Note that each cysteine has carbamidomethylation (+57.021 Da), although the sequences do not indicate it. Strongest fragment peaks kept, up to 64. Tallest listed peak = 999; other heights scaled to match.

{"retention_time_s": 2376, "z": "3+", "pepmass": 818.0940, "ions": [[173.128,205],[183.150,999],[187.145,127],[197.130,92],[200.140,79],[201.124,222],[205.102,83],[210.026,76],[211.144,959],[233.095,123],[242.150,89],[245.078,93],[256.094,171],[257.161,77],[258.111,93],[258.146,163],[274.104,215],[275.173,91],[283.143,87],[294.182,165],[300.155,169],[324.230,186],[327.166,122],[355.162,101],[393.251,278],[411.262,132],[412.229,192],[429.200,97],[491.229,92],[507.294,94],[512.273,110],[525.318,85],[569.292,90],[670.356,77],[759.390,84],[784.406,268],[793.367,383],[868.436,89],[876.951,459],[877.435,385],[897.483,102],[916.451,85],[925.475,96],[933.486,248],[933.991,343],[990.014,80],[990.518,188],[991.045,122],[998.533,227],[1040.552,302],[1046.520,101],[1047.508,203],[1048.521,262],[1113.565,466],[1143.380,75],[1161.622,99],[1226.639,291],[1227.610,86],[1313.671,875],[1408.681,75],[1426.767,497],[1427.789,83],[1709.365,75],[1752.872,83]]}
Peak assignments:
876.951	y(15)(2+)
933.991	y(16)(2+) iso1
1040.552	y(18)(2+)
1226.639	precursor(2+)
933.486	y(16)(2+)
274.104	b(3)
412.229	y(3)
256.094	b(3)-H2O
258.146	y(2)-NH3
355.162	b(4)-H2O
275.173	y(2)
569.292	b(6)-H2O
868.436	b(9)-H2O
525.318	y(4)
1752.872	y(15)
990.014	y(17)(2+)
257.161	y(2)-H2O
Best match: GDTVTLIGEIDEDVDKNILHQK
Confidence: probable
Other contenders: n/a
Formula: C105H174N28O39
Calculated monoisotopic mass: 2451.2493 Da
Intensity explained: 24%
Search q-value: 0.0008

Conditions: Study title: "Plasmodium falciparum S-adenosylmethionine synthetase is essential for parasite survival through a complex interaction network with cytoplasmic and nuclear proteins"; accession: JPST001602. Conditions of this sample: organism: Plasmodium falciparum; strain: NF54; extract: streptavidin pull-down of biotinylated proteins; method: nanoLC-MS/MS Orbitrap Exploris 480 DDA positive mode. The proteins had been digested by trypsin. The fragmentation method was HCD.